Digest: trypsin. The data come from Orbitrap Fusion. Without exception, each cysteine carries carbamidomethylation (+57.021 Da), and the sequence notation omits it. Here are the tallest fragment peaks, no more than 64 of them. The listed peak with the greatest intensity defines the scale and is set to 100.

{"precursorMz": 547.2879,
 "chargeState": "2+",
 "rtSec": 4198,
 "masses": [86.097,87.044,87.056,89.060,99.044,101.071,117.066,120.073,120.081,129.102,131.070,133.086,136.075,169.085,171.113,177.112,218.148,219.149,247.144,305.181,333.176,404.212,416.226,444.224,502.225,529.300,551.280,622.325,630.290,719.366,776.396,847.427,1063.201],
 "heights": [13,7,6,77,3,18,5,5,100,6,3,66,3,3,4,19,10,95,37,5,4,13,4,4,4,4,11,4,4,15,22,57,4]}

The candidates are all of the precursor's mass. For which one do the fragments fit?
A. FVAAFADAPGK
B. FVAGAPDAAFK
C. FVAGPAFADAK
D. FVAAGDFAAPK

Answer: C, FVAGPAFADAK. The counts of b and y ions that match are 3 for A, 5 for B, 9 for C and 3 for D.

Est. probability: 99%
Fragment assignments: 218.148 (y2+), 333.176 (y3+), 404.212 (y4+), 551.280 (y5+), 622.325 (y6+), 719.366 (y7+), 776.396 (y8+), 847.427 (y9+), 247.144 (b2+), 129.102 (y1-H2O+), 219.149 (a2+), 171.113 (internal VA), 502.225 (internal PAFAD), 120.081 (imm. F)